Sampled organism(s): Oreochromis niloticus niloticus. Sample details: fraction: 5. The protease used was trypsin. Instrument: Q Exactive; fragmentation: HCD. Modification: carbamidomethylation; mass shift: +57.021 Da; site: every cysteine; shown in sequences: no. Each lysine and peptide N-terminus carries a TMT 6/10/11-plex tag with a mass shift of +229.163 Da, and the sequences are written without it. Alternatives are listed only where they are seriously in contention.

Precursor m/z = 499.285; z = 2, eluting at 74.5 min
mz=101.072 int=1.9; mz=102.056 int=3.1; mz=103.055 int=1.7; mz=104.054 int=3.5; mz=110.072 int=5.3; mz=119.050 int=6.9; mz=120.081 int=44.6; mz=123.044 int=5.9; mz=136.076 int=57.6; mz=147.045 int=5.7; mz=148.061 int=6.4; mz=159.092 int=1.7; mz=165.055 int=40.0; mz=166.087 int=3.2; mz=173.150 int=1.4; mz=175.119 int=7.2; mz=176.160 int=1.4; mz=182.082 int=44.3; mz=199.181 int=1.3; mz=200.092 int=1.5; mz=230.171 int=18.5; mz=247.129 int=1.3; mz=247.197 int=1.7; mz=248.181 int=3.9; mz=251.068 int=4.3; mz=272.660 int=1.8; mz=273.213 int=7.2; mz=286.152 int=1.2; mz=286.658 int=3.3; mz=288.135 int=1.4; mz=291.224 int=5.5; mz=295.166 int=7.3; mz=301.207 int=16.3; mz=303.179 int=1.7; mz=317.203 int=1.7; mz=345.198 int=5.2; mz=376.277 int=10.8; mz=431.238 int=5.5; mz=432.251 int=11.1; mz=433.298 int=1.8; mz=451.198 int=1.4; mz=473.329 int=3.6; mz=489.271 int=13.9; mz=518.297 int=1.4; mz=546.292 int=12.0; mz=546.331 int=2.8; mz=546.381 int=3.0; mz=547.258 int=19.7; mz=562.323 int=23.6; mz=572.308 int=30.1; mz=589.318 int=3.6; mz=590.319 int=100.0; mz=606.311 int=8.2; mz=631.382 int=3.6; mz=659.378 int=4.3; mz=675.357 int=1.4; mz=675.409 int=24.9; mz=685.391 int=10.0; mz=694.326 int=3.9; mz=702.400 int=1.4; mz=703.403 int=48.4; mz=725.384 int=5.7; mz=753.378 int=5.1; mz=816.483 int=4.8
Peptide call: AMGTLLY - 98%
Mods: only the fixed ones
Chemical formula: C43[13C]4H77N8[15N]O12S
Calculated monoisotopic mass: 996.5517 Da
Bond coverage: 6 of 6
Taxon: Oreochromis niloticus
Observed mass: 996.555 Da
What each peak is: b4 at 590.319, imm(Y) at 136.076, b5 at 703.403, y1 at 182.082, b4-H2O at 572.308, a5 at 675.409, a4 at 562.323, cleaved tag at 230.171, b1 at 301.207, b3 at 489.271, b2 at 432.251, b5-H2O at 685.391, y2 at 295.166, a1 at 273.213, b6 at 816.483, imm(M) at 104.054